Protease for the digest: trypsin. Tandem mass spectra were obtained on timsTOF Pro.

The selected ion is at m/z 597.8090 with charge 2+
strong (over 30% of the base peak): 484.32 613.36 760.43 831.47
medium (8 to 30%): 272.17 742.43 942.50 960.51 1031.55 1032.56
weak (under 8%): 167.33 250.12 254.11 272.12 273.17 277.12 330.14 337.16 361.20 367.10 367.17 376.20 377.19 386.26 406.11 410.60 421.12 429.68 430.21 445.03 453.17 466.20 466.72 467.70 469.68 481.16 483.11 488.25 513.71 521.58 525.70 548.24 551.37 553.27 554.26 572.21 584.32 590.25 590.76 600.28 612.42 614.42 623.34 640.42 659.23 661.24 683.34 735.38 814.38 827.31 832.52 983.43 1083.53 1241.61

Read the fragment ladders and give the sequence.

The neutral mass calculated from the precursor m/z 597.8090 and charge 2+ is 1193.603 Da.

From a start of water plus a proton (19.018), the y ions read from the C-terminal end:
y 484.32: +465.30 = an unassigned stretch
y 613.36: +129.04 = E
y 760.43: +147.07 = F
y 831.47: +71.04 = A
y 960.51: +129.04 = E
y 1031.55: +71.04 = A
Subtracting the last y ion from MH+: 163.06 = Y

The steps fix YAEAFE<gap 465.30>, where a mass stands for residues that they leave open.

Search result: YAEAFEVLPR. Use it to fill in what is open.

Gap 465.30 -> VLPR (465.306)
The peptide's calculated mass is 1193.608 Da.

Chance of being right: 99%
Annotation:
484.32 y4
613.36 y5
760.43 y6
831.47 y7
960.51 y8
1031.55 y9
742.43 y6-H2O
942.50 y8-H2O
272.12 int AEA
277.12 int FE
1032.56 y9 iso1